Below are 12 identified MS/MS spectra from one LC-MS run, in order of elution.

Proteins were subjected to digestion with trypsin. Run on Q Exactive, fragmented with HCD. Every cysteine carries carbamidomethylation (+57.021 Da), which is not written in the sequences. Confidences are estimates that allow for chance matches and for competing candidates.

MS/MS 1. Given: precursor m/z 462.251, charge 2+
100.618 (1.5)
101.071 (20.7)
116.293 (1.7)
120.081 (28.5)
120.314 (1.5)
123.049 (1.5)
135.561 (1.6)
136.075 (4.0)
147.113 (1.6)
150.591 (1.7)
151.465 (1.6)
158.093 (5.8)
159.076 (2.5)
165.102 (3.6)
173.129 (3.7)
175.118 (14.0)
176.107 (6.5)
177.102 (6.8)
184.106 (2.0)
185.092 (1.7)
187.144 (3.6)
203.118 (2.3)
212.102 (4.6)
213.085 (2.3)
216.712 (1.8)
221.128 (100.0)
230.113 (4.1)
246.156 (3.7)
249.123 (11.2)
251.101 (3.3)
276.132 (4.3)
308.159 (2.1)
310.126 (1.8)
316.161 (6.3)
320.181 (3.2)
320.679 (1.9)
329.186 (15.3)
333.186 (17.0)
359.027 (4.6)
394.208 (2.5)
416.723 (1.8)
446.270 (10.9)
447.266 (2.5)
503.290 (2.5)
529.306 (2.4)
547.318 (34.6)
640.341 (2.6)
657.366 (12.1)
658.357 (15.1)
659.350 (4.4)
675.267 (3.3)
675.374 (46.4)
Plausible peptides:
1. TFQTISAR [very strong, 99%]
PTMs: none | Elemental formula: C40H66N12O13 | Calculated mass: 922.4872 Da | Intensity explained: 77% | Cleavages seen: 6 of 7
Peak annotations: 221.13 a2, 675.37 y6, 547.32 y5, 120.08 F immonium, 101.07 Q immonium, 333.19 y3, 329.19 y6-H2O^2+, 175.12 y1, 657.37 y6-H2O, 249.12 b2, 446.27 y4, 316.16 y3-NH3, 158.09 y1-NH3, 212.10 int. QT-H2O, 276.13 int. FQ, 230.11 int. QT, 246.16 y2, 159.08 int. SA, 529.31 y5-H2O

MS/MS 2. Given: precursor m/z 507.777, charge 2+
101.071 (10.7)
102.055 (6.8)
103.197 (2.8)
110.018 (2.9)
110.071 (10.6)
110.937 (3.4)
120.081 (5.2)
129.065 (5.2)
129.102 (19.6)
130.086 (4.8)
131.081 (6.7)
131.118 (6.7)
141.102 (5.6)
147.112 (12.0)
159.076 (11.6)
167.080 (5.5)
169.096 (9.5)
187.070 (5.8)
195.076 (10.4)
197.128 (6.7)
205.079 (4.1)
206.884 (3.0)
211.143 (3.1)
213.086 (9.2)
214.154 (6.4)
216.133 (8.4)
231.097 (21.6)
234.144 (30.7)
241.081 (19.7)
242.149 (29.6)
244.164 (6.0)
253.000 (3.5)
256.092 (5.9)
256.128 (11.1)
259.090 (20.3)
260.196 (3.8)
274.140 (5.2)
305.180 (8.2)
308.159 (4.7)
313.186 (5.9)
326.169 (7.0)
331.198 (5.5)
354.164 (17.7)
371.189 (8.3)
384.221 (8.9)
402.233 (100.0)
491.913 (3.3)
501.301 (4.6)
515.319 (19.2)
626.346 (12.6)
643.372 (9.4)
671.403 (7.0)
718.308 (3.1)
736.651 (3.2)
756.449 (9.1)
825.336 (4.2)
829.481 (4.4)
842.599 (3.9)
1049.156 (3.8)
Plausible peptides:
1. EEIQIPASK [very strong, 99%]
PTMs: none | Elemental formula: C44H75N11O16 | Calculated mass: 1013.5393 Da | Intensity explained: 73% | Cleavages seen: 7 of 8
Peak annotations: 402.23 y4, 234.14 y2, 242.15 int. IQ, 231.10 a2, 259.09 b2, 241.08 b2-H2O, 129.10 y1-H2O, 515.32 y5, 354.16 b3-H2O, 626.35 y6-NH3, 147.11 y1, 159.08 int. AS, 256.13 int. PAS, 101.07 Q immonium, 169.10 int. PA, 643.37 y6, 756.45 y7, 384.22 y4-H2O, 216.13 y2-H2O, 371.19 int. EIQ, 305.18 y3, 102.06 a1, 131.08 int. AS-CO, 214.15 int. IQ-CO, 313.19 y6-H2O^2+, 141.10 int. PA-CO, 130.09 y1-NH3, 211.14 int. IP

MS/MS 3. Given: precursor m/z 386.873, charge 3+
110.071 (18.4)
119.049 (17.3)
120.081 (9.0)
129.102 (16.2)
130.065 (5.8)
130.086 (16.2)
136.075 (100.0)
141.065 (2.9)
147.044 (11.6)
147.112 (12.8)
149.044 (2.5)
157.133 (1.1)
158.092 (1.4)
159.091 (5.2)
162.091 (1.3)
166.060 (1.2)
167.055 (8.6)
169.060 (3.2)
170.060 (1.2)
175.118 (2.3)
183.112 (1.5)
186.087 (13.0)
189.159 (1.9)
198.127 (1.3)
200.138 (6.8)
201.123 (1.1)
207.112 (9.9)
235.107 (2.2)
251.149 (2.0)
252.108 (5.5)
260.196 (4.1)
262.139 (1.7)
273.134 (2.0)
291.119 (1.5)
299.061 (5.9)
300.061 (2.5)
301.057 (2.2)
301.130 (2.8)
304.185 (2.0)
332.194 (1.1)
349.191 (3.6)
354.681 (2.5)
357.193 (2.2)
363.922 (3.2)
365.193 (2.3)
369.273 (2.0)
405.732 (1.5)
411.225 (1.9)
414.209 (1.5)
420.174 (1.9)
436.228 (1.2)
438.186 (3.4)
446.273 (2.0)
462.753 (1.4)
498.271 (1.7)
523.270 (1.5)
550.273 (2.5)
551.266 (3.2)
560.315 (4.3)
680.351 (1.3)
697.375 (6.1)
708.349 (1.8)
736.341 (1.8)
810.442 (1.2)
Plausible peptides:
1. YANIHNWLK [very strong, 99%]
PTMs: none | Elemental formula: C55H79N15O13 | Calculated mass: 1157.5982 Da | Intensity explained: 67% | Cleavages seen: 8 of 8
Peak annotations: 136.08 Y immonium, 110.07 H immonium, 130.09 y1-NH3, 129.10 y1-H2O, 186.09 int. AN, 147.11 y1, 207.11 a2, 697.38 y5, 252.11 int. HN, 159.09 W immonium, 560.32 y4, 260.20 y2, 349.19 y5^2+, 438.19 int. HNW, 551.27 int. IHNW, 301.13 int. NW, 365.19 int. NIH, 235.11 b2, 251.15 int. IH, 273.13 int. NW-CO, 446.27 y3, 498.27 y8^2+, 405.73 y6^2+, 414.21 int. NWL, 462.75 y7^2+, 158.09 int. AN-CO, 680.35 y5-NH3, 436.23 int. ANIH

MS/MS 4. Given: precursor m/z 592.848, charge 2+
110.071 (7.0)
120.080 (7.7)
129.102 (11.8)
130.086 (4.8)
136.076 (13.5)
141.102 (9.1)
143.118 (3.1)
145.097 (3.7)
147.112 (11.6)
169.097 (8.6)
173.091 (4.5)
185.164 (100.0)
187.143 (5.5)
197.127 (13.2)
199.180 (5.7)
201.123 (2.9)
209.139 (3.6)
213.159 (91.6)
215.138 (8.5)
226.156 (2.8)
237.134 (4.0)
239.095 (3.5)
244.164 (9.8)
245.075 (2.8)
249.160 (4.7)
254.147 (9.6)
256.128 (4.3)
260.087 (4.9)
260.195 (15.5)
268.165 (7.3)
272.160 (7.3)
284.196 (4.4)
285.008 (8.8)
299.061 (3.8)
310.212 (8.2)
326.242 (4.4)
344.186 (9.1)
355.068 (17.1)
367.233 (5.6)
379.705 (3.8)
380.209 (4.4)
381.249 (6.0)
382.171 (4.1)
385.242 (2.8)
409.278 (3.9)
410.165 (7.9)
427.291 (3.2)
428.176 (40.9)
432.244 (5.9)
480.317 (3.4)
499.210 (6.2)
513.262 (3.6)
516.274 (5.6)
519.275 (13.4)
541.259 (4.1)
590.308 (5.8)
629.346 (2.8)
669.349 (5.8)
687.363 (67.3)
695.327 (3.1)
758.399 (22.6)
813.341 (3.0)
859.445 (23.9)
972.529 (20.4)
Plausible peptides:
1. VLLTAPASGDIK [very strong, 99%]
PTMs: none | Elemental formula: C53H93N13O17 | Calculated mass: 1183.6812 Da | Intensity explained: 74% | Cleavages seen: 9 of 11
Peak annotations: 185.16 a2, 213.16 b2, 687.36 y7, 428.18 int. PASGD, 859.45 y9, 758.40 y8, 972.53 y10, 260.20 y2, 519.28 y5, 197.13 int. LT-H2O, 129.10 y1-H2O, 147.11 y1, 141.10 int. AP-CO, 344.19 y7^2+, 169.10 int. AP, 215.14 int. LT, 432.24 y4, 669.35 y7-H2O, 590.31 y6, 187.14 int. LT-CO, 260.09 int. SGD, 130.09 y1-NH3, 173.09 int. TA, 326.24 b3, 256.13 int. PAS, 541.26 int. PASGDI, 409.28 b4-H2O, 379.71 y8^2+, 145.10 int. TA-CO, 480.32 b5-H2O, 427.29 b4

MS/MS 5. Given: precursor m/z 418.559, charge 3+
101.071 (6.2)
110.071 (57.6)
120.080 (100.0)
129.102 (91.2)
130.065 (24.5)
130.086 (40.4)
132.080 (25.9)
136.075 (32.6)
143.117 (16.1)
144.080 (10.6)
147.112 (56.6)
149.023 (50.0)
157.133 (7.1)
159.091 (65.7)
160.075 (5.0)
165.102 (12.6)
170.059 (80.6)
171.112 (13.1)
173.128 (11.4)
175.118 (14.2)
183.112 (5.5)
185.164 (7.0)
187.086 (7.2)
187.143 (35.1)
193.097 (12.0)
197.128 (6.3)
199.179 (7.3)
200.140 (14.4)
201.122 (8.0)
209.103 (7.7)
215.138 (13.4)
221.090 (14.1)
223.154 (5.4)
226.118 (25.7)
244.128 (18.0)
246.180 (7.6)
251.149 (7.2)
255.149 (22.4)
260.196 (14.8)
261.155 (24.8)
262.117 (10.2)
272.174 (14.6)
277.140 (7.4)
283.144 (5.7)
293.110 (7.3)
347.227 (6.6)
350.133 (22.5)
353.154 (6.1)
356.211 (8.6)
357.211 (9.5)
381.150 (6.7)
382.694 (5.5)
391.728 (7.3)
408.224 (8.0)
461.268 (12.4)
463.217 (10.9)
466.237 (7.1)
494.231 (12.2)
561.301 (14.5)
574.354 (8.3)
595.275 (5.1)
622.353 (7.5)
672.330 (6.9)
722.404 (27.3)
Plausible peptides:
1. WLGDAHITVNK [very strong, 99%]
PTMs: none | Elemental formula: C57H88N16O16 | Calculated mass: 1252.6564 Da | Intensity explained: 34% | Cleavages seen: 6 of 10
Peak annotations: 129.10 y1-H2O, 159.09 W immonium, 110.07 H immonium, 147.11 y1, 130.09 y1-NH3, 261.16 y2, 244.13 y2-NH3, 272.17 a2, 461.27 y4, 356.21 y6^2+, 574.35 y5, 391.73 y7^2+, 381.15 int. GDAH

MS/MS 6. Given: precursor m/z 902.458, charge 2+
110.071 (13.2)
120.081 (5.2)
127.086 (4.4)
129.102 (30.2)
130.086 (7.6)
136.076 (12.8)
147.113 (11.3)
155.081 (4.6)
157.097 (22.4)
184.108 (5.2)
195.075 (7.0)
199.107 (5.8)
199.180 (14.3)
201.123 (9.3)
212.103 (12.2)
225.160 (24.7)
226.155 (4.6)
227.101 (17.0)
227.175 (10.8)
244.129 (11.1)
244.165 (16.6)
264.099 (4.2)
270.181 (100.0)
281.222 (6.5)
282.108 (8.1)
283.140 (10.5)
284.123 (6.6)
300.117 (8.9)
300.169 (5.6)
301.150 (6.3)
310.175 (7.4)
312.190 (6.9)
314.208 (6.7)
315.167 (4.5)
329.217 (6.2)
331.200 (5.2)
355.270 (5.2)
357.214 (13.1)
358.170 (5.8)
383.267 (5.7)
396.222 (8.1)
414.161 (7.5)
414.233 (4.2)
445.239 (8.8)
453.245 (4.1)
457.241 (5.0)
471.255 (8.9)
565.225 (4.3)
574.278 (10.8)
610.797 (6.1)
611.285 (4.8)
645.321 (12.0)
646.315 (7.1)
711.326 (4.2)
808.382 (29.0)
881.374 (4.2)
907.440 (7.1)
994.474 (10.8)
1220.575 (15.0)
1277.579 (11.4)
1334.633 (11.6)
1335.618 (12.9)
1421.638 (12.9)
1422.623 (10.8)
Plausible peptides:
1. GVILSGGPESVYAENSPK [very strong, 99%]
PTMs: none | Elemental formula: C79H126N20O28 | Calculated mass: 1802.9050 Da | Intensity explained: 66% | Cleavages seen: 15 of 17
Peak annotations: 270.18 b3, 129.10 a2, 808.38 y7, 157.10 b2, 227.10 int. PE, 244.17 y2, 1220.58 y11, 199.18 int. IL-CO, 1421.64 y14, 136.08 Y immonium, 212.10 int. GGP, 645.32 y6, 1334.63 y13, 1277.58 y12, 147.11 y1, 994.47 y9, 227.18 int. IL, 574.28 y5, 201.12 int. LS, 445.24 y4, 130.09 y1-NH3, 907.44 y8, 314.21 int. ILS, 284.12 int. GPE, 610.80 y11^2+, 199.11 int. PE-CO, 383.27 b4, 331.20 y3, 355.27 a4, 226.16 y2-H2O, 155.08 int. GP, 315.17 int. LSGG, 127.09 int. GP-CO, 711.33 y14^2+

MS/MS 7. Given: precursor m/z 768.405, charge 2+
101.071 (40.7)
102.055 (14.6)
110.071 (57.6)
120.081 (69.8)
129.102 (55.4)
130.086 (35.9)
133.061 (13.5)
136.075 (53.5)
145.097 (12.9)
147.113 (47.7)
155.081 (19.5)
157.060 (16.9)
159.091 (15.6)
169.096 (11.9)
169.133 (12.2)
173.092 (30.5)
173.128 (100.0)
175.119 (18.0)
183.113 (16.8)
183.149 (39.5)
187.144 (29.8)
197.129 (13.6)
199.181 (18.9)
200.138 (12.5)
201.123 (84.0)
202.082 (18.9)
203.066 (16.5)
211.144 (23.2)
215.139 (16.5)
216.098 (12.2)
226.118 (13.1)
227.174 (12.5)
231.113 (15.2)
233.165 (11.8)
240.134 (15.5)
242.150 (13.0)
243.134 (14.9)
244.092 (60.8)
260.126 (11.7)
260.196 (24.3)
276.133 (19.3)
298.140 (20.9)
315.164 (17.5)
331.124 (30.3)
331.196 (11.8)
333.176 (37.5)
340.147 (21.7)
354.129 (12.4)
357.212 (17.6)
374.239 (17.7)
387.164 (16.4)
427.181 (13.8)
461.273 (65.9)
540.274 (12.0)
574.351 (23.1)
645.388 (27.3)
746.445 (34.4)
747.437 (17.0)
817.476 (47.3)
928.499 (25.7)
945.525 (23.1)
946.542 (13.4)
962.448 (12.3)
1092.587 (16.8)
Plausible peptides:
1. LSDQFQATAISNLK [very strong, 99%]
PTMs: none | Elemental formula: C67H110N18O23 | Calculated mass: 1534.7991 Da | Intensity explained: 63% | Cleavages seen: 11 of 13
Peak annotations: 173.13 a2, 201.12 b2, 120.08 F immonium, 461.27 y4, 244.09 int. DQ, 129.10 y1-H2O, 147.11 y1, 817.48 y8, 101.07 Q immonium, 130.09 y1-NH3, 746.45 y7, 173.09 int. AT, 331.12 int. SDQ, 645.39 y6, 928.50 y9-NH3, 260.20 y2, 945.53 y9, 574.35 y5, 298.14 b3-H2O, 155.08 int. AT-H2O, 276.13 int. QF, 202.08 int. SN, 374.24 y3, 357.21 y3-NH3, 315.16 int. ISN, 183.11 b2-H2O, 1092.59 y10, 203.07 int. SD, 427.18 b4-NH3, 145.10 int. AT-CO, 962.45 b9, 216.10 int. DQ-CO

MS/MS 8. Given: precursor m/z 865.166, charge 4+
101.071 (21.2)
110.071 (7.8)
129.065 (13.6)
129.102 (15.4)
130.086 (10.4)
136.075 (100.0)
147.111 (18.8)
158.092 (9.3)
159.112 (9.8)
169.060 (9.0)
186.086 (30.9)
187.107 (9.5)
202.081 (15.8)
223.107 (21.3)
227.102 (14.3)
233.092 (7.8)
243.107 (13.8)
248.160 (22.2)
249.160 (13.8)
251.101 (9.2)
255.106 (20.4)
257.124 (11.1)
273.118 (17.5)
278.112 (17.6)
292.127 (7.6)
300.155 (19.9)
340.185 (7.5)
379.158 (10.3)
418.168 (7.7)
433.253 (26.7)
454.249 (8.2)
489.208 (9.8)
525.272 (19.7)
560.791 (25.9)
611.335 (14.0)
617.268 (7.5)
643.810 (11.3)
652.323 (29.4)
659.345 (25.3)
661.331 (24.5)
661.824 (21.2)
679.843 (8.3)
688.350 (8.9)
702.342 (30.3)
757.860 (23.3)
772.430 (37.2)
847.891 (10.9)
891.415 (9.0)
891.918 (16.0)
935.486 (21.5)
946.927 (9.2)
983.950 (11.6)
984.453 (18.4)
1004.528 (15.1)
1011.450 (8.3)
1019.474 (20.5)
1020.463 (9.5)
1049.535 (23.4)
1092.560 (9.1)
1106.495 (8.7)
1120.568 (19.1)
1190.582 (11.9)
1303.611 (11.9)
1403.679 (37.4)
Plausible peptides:
1. IYRPEIYNANSVAGQSYQPSLNHEDYSLTK [very strong, 99%]
PTMs: none | Elemental formula: C153H229N41O51 | Calculated mass: 3456.6586 Da | Intensity explained: 84% | Cleavages seen: 16 of 29
Peak annotations: 136.08 Y immonium, 1403.68 y12, 772.43 b6, 186.09 int. NA, 702.34 y12^2+, 652.32 b11-H2O^2+, 433.25 b3, 560.79 b9^2+, 659.35 b5, 661.33 b11^2+, 1049.54 b8, 757.86 y13-NH3^2+, 248.16 y2, 935.49 b7, 223.11 int. SY-CO, 101.07 Q immonium, 1019.47 y18^2+, 255.11 int. ANS-H2O, 525.27 b8^2+, 1120.57 b9, 147.11 y1, 984.45 y17^2+ iso1, 278.11 int. YN, 273.12 int. ANS, 891.92 y15^2+ iso1, 202.08 int. NS, 129.10 y1-H2O, 227.10 int. PE, 611.34 y5, 249.16 a2, 129.07 int. AG, 1303.61 b11-H2O, 983.95 y17^2+, 257.12 int. AGQ, 847.89 y14^2+, 130.09 y1-NH3, 379.16 int. QSY, 159.11 int. SV-CO, 187.11 int. SV, 158.09 int. NA-CO, 251.10 int. SY, 946.93 y16-NH3^2+, 891.42 y15^2+, 1106.50 y9, 233.09 int. SY-H2O, 110.07 H immonium, 292.13 int. YQ, 340.19 int. PEI

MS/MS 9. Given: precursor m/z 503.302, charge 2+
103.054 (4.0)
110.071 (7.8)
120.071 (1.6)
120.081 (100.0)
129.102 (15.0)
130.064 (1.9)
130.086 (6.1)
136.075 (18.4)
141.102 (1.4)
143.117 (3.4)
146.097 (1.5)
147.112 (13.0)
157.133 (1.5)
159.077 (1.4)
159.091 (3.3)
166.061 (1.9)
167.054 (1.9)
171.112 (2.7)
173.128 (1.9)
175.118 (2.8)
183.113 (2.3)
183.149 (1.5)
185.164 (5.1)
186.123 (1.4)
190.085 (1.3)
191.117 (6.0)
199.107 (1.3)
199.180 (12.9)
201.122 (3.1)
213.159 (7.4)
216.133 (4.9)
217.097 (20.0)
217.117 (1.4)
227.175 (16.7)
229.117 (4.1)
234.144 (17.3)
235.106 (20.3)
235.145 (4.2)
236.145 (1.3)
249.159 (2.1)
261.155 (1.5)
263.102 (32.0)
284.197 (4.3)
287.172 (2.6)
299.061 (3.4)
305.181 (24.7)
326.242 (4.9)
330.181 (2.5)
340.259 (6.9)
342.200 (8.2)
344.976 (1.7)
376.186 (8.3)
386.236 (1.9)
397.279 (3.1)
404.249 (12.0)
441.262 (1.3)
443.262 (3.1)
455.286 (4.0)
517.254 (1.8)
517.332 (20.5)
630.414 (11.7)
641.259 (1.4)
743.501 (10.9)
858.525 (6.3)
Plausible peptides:
1. FDLILVASK [very strong, 99%]
PTMs: none | Elemental formula: C48H80N10O13 | Calculated mass: 1004.5906 Da | Intensity explained: 79% | Cleavages seen: 8 of 8
Peak annotations: 120.08 F immonium, 263.10 b2, 305.18 y3, 517.33 y5, 235.11 a2, 234.14 y2, 227.18 int. LI, 129.10 y1-H2O, 147.11 y1, 199.18 int. LI-CO, 404.25 y4, 630.41 y6, 743.50 y7, 376.19 b3, 342.20 int. DLI, 213.16 int. LV, 340.26 int. LIL, 858.53 y8, 130.09 y1-NH3, 185.16 int. LV-CO, 216.13 y2-H2O, 326.24 int. ILV, 284.20 int. LVA, 235.15 y2 iso1, 229.12 int. DL, 455.29 int. DLIL, 143.12 int. VA-CO, 201.12 int. DL-CO, 397.28 int. ILVA, 171.11 int. VA, 287.17 y3-H2O, 386.24 y4-H2O, 159.08 int. AS, 217.12 y2-NH3

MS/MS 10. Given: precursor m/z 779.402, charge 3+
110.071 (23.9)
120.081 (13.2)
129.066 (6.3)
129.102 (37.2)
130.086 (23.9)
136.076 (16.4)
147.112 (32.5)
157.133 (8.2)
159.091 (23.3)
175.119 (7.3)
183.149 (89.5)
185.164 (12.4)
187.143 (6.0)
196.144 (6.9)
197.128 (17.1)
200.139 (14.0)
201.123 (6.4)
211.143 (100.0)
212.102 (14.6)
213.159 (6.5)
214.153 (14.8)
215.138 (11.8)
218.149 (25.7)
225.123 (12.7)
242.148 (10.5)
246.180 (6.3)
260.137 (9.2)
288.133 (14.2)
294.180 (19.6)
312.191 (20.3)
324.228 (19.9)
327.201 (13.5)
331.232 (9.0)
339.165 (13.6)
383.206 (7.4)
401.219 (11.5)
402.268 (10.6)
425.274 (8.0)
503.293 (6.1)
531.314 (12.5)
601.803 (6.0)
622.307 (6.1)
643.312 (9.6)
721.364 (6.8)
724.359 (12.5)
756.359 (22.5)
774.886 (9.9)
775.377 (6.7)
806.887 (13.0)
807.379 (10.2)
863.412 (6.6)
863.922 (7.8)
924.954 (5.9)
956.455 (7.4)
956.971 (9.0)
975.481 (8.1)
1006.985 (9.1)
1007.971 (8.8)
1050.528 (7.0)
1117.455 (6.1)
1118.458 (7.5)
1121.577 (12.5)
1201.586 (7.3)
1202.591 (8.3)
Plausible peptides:
1. LPLTWLTPEHQQVM(ox)DEALAK [very strong, 99%]
PTMs: oxidation on M14 | Elemental formula: C105H166N26O32S | Calculated mass: 2335.1882 Da | Intensity explained: 69% | Cleavages seen: 12 of 19
Peak annotations: 211.14 b2, 183.15 a2, 129.10 y1-H2O, 147.11 y1, 218.15 y2, 130.09 y1-NH3, 110.07 H immonium, 159.09 W immonium, 756.36 y13^2+, 312.19 int. PLT, 324.23 b3, 294.18 int. PLT-H2O, 197.13 int. LT-H2O, 288.13 int. TW, 200.14 y2-H2O, 806.89 y14^2+, 531.31 y5, 724.36 y13-CH4SO^2+, 215.14 int. LT, 401.22 int. LTW, 402.27 y4, 774.89 y14-CH4SO^2+, 643.31 y11^2+, 260.14 int. TW-CO, 1006.99 y17^2+, 331.23 y3, 425.27 b4, 383.21 int. LTW-H2O, 956.46 y16^2+, 863.41 y15^2+, 201.12 y2-NH3, 187.14 int. LT-CO

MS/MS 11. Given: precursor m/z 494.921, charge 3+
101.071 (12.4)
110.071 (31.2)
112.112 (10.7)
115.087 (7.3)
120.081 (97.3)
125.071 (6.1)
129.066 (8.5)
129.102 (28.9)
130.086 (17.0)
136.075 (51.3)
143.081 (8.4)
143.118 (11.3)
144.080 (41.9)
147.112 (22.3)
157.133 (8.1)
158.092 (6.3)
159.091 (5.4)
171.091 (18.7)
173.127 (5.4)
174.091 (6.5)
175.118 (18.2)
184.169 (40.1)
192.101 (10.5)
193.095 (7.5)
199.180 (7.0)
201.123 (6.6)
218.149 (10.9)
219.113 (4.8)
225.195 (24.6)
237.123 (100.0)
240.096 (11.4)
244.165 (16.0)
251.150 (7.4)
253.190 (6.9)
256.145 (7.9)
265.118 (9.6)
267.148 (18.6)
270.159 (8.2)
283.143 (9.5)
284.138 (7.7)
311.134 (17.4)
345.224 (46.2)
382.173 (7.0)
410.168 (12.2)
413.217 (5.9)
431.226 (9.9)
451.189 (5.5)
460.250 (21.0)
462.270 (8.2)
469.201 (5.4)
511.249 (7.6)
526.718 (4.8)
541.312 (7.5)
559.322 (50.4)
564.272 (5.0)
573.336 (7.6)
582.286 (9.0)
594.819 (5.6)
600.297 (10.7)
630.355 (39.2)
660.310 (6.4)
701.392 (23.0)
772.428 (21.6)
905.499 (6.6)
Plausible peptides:
1. TYFFDLHPPFAK [strong, 90%]
PTMs: none | Elemental formula: C75H99N15O17 | Calculated mass: 1481.7343 Da | Intensity explained: 42% | Cleavages seen: 5 of 11
Peak annotations: 237.12 a2, 120.08 F immonium, 136.08 Y immonium, 559.32 y5, 110.07 H immonium, 129.10 y1-H2O, 147.11 y1, 130.09 y1-NH3, 410.17 int. FFD, 218.15 y2, 265.12 b2, 462.27 y4, 201.12 y2-NH3, 413.22 int. PPFA

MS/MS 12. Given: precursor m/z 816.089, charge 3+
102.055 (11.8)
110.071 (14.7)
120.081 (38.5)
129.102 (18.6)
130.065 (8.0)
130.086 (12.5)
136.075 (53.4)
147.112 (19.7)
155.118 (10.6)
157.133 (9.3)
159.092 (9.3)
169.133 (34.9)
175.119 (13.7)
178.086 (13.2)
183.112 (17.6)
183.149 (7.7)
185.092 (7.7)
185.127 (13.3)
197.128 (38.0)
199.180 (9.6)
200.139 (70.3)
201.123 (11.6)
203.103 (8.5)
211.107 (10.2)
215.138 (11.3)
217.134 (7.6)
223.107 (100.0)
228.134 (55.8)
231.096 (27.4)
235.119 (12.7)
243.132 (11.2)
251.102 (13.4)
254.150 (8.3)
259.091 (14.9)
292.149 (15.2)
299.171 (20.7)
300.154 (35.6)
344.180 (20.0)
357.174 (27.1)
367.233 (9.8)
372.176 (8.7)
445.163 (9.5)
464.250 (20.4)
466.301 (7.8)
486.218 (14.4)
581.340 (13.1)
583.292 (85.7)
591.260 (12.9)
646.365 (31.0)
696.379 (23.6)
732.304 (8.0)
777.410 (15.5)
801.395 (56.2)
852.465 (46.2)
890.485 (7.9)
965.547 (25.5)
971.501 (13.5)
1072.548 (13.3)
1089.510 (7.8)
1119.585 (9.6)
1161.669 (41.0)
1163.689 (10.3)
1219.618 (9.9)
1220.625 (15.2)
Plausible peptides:
1. NLEELENNTDIPVIGVIPHSSR [strong, 90%]
PTMs: none | Elemental formula: C105H172N30O37 | Calculated mass: 2445.2500 Da | Intensity explained: 37% | Cleavages seen: 9 of 21
Peak annotations: 583.29 y5, 200.14 a2, 228.13 b2, 852.47 y8, 1161.67 y11, 357.17 b3, 965.55 y9, 696.38 y6, 292.15 y5^2+, 110.07 H immonium, 486.22 b4, 175.12 y1, 581.34 y11^2+, 102.06 E immonium, 211.11 b2-NH3, 367.23 int. PVIG, 445.16 int. NNTD, 372.18 int. LEE, 466.30 int. PVIGV